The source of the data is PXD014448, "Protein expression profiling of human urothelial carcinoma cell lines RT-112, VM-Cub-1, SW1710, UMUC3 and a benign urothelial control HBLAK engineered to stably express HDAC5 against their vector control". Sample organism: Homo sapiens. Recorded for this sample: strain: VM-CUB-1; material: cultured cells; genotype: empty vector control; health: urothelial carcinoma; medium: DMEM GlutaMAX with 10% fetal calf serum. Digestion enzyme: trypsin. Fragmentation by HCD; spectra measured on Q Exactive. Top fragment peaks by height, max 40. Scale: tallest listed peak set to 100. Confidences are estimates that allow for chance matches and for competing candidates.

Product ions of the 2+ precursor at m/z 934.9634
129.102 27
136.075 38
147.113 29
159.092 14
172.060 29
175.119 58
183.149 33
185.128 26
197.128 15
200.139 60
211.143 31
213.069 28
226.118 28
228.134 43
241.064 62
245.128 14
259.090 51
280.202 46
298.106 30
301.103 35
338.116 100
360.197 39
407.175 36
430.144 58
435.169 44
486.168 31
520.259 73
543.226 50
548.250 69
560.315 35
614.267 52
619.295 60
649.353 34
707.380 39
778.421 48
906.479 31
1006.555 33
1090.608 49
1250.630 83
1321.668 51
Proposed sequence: C[Pyro-carbamidomethyl]PPPLAC[Carbamidomethyl]ALQAFSLGQR
Conf.: medium
Fragment annotation:
175.119	y1
360.197	y3
560.315	y5
707.380	y6
778.421	y7
906.479	y8
1090.608	y10
1250.630	y11
1321.668	y12
241.064	b2
338.116	b3
435.169	b4
548.250	b5
619.295	b6
213.069	a2
407.175	a4
520.259	a5
183.149	int PL-CO
185.128	int LA
211.143	int PL